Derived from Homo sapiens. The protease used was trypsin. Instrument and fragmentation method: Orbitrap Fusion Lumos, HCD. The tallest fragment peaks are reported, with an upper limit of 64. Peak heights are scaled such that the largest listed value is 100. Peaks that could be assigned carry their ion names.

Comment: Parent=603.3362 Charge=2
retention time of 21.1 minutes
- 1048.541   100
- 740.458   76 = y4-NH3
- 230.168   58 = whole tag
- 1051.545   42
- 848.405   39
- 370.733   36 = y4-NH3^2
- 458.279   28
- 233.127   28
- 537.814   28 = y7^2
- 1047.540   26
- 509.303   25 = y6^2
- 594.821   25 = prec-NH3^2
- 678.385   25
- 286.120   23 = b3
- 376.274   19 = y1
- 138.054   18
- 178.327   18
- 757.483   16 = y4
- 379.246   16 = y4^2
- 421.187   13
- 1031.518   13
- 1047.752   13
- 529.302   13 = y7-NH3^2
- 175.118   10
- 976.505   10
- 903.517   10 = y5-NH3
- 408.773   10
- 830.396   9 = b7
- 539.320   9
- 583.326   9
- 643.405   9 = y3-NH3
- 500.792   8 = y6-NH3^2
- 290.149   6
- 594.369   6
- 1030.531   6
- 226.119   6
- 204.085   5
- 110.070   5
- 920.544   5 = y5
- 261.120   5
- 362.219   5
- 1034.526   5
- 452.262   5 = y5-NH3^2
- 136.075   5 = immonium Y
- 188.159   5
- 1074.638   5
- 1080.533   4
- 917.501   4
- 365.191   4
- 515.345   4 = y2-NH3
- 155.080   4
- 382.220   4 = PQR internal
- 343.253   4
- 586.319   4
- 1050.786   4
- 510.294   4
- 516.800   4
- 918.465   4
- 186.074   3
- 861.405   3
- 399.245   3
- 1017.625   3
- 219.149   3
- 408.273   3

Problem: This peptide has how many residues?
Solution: 8 amino acid residues.

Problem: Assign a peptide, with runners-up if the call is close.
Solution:
* MGPYPQRK[TMT6plex] [99%]

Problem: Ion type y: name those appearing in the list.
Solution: y1, y4, y5, y6 and y7.

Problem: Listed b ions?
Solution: b3 and b7.

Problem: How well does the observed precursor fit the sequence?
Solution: The theoretical value, m/z 603.3368, yields a relative error of -0.9 ppm.

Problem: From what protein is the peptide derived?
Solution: Hypoxia up-regulated protein 1 (HYOU1, Q9Y4L1), residues 473 to 480.